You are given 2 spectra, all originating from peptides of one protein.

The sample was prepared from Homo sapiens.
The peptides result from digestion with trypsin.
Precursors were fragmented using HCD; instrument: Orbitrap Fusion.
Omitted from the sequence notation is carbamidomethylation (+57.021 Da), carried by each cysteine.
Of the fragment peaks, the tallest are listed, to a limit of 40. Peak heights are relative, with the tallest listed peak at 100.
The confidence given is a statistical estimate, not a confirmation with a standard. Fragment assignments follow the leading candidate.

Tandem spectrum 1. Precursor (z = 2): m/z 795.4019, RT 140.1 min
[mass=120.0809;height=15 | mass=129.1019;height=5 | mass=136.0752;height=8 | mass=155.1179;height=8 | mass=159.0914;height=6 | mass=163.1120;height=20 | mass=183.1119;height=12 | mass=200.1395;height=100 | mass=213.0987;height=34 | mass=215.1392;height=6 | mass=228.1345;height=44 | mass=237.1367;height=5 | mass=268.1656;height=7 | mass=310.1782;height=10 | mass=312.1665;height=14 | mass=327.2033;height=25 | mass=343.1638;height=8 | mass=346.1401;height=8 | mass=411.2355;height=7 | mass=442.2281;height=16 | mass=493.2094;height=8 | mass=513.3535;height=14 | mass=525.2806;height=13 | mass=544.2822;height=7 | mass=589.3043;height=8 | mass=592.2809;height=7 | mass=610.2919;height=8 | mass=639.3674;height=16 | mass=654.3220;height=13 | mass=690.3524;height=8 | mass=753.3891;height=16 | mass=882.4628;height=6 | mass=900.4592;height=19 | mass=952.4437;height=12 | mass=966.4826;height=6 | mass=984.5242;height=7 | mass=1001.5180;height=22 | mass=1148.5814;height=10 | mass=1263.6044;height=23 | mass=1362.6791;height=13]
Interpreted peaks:
y2+ +HG: 213.0987
y3+ +V: 312.1665
y4+ +V: 411.2355
y5+ +N: 525.2806
y6+ +E: 654.3220
y7+ +V: 753.3891
y8+ +F: 900.4592
y9+ +T: 1001.5180
y10+ +F: 1148.5814
y11+ +D: 1263.6044
y12+ +V: 1362.6791
b2+ +NL: 228.1345
b3+ +V: 327.2033
b4+ +D: 442.2281
b5+ +F: 589.3043
b6+ +T: 690.3524
b3-NH3+: 310.1782
a2+: 200.1395
VH internal: 237.1367
VEN internal: 343.1638
F immonium: 120.0809
Best hit: NLVDFTFVENVVHG
Assignment confidence: 99%
Other contenders: none

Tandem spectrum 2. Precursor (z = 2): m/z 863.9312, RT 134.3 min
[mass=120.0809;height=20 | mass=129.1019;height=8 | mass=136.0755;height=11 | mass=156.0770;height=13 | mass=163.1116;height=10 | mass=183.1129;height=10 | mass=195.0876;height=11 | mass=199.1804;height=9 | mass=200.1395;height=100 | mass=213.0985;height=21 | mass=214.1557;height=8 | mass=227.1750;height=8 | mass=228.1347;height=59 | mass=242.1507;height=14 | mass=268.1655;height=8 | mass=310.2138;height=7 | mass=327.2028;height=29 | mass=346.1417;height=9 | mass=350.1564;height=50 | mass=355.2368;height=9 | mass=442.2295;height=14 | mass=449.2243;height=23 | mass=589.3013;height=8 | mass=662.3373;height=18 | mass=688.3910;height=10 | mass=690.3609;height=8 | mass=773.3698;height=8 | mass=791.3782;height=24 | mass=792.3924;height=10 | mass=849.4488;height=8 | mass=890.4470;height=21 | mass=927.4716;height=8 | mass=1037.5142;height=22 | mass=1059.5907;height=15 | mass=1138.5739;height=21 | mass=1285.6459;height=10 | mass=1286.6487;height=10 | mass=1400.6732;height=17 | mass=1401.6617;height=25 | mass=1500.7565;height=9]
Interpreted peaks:
y1+ +H: 156.0770
y2+ +G: 213.0985
y3+ +H: 350.1564
y4+ +V: 449.2243
y6+ +NV: 662.3373
y7+ +E: 791.3782
y8+ +V: 890.4470
y9+ +F: 1037.5142
y10+ +T: 1138.5739
y11+ +F: 1285.6459
y12+ +D: 1400.6732
b2+ +NL: 228.1347
b3+ +V: 327.2028
b4+ +D: 442.2295
b5+ +F: 589.3013
y2-H2O+: 195.0876
y7-H2O+: 773.3698
a2+: 200.1395
F immonium: 120.0809
y11+ isotope: 1286.6487
Best hit: NLVDFTFVENVVHGH
Assignment confidence: 99%
Other contenders: none

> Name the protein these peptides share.
Sterol-4-alpha-carboxylate 3-dehydrogenase, decarboxylating (NSDHL, Q15738).

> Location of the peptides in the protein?
NLVDFTFVENVVHG (233-246), NLVDFTFVENVVHGH (233-247).

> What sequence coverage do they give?
Covered residues: 15/373 (4%).